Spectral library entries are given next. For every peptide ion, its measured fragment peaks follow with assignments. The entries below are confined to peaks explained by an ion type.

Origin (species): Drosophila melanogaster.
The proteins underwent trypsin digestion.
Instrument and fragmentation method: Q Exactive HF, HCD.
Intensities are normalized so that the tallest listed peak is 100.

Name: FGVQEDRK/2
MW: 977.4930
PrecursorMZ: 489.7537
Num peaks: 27
72.082 100 imm(V)
84.045 11 imm(E-H2O)
84.082 21 imm(K-NH3)
101.072 13 imm(Q)
120.081 86 imm(F)
129.103 35 y1-H2O
130.087 9 y1-NH3
147.113 24 y1
157.097 6 internal GV
177.102 9 a2
200.139 6 internal VQ-CO
205.098 56 b2
228.135 8 internal VQ
303.213 24 y2
304.167 14 b3
329.663 10 y5-NH3++
387.711 20 y6++
416.222 29 y7++
418.243 16 y3
481.241 6 precursor-NH3++
529.276 6 y4-H2O
547.288 45 y4
657.337 11 y5-H2O
658.317 18 y5-NH3
675.345 89 y5
774.412 12 y6
831.432 38 y7
P(correct): 0.99

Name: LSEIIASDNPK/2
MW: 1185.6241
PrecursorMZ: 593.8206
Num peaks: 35
84.045 8 imm(E-H2O)
84.081 10 imm(K-NH3)
86.097 59 imm(L/I)
102.056 17 imm(E)
129.103 6 y1-H2O
130.086 3 y1-NH3
147.113 10 y1
173.129 16 a2
183.113 20 b2-H2O
199.071 6 internal SE-H2O
199.181 5 internal II-CO
201.124 22 b2
215.139 9 internal EI-CO
217.082 7 internal SE
226.155 4 y2-H2O
227.176 4 internal II
243.135 7 internal EI
244.166 17 y2
272.127 4 y5-NH3++
312.156 56 b3-H2O
330.167 48 b3
341.182 7 y3-NH3
358.210 11 y3
415.256 11 a4
425.243 5 b4-H2O
443.248 17 b4
456.209 4 y4-NH3
473.237 8 y4
560.268 28 y5
613.297 5 y6-H2O
631.306 92 y6
744.390 100 y7
857.470 38 y8
986.513 21 y9
1073.545 18 y10
P(correct): 0.99

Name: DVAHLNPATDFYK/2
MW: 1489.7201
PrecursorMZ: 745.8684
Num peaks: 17
110.072 65 imm(H)
120.082 39 imm(F)
129.103 49 y1-H2O
130.087 37 y1-NH3
136.076 41 imm(Y)
147.113 53 y1
187.107 38 a2
209.103 28 internal AH
215.103 28 b2
423.199 83 b4
536.284 67 b5
603.303 30 y10++
650.326 59 b6
841.409 100 y7
955.452 94 y8
1034.488 31 b10
1068.534 58 y9
P(correct): 0.99

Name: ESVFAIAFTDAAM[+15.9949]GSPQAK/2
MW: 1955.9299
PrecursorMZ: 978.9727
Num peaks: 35
199.073 11 b2-H2O
201.123 7 y2-NH3
218.151 9 y2
219.114 8 internal FA
247.146 8 internal VF
297.156 7 internal PQA
298.141 25 b3-H2O
316.156 12 b3
332.197 6 internal FAI
334.176 8 internal SVF
405.215 15 internal SVFA
443.262 70 y4
445.209 16 b4-H2O
506.258 6 a5
516.249 37 b5-H2O
530.293 12 y5
534.259 19 b5
587.315 27 y6
629.337 8 b6-H2O
670.351 11 y7-CH4SO
700.368 15 b7-H2O
734.351 14 y7
805.387 18 y8
812.429 15 y9-CH4SO
876.430 18 y9
991.455 28 y10
1028.503 22 y11-CH4SO
1092.505 50 y11
1221.552 10 y12-H2O
1239.576 56 y12
1246.613 50 y13-CH4SO
1310.607 100 y13
1359.685 21 y14-CH4SO
1423.687 34 y14
1494.723 18 y15
P(correct): 0.99

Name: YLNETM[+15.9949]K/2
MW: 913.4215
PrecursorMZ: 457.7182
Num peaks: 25
84.082 6 imm(K-NH3)
86.097 20 imm(L/I)
129.103 11 y1-H2O
130.086 6 y1-NH3
136.076 100 imm(Y)
147.113 19 y1
230.152 2 y2-CH4SO
244.093 4 internal NE
249.160 62 a2
276.137 1 y2-H2O
277.154 9 b2
294.149 5 y2
327.132 2 internal NET-H2O
331.199 4 y3-CH4SO
345.141 1 internal NET
395.197 8 y3
460.242 2 y4-CH4SO
506.229 2 y4-H2O
524.241 3 y4
574.285 28 y5-CH4SO
620.273 2 y5-H2O
621.257 5 y5-NH3
638.283 32 y5
687.367 8 y6-CH4SO
751.366 7 y6
P(correct): 0.99

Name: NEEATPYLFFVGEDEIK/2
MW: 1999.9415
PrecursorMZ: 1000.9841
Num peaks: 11
244.093 37 b2
373.136 29 b3
444.173 16 b4
690.334 24 y6
789.395 13 y7
936.469 24 y8
1083.546 26 y9
1196.620 15 y10
1456.745 100 y12
1557.794 17 y13
1628.819 13 y14
P(correct): 0.90